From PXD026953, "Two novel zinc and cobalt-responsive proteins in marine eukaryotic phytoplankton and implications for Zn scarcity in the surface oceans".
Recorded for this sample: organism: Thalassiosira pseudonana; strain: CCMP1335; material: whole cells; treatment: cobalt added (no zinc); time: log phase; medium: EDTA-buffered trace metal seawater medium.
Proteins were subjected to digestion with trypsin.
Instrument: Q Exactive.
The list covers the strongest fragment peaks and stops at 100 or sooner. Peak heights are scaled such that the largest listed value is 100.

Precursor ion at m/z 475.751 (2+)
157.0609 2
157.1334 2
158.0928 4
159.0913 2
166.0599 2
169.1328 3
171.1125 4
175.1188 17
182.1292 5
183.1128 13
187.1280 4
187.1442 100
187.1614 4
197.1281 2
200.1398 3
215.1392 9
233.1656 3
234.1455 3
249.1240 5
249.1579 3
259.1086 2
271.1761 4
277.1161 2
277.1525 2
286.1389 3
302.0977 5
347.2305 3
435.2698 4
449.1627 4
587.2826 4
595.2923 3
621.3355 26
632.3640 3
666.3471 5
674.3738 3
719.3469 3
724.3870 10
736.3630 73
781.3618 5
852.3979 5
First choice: TIDGEFIR - 0.90
Calculated monoisotopic mass: 949.4869 Da
Intensity explained: 72%
Cleavages seen: 4 of 7
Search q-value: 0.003
Protein match: WSC domain-containing protein (THAPSDRAFT_25912, B8CGR0)
Residues: 249-256
Interpreted peaks: y1 175.1188 | y3 435.2698 | y5 621.3355 | y6 736.3630 | b2 215.1392 | y1-17 158.0928 | y2-17 271.1761 | b2-18 197.1281 | a2 187.1442 | int(EF-28) 249.1240 | int(EF-18) 259.1086 | int(EF) 277.1161 | int(IDG) 286.1389 | int(DGE) 302.0977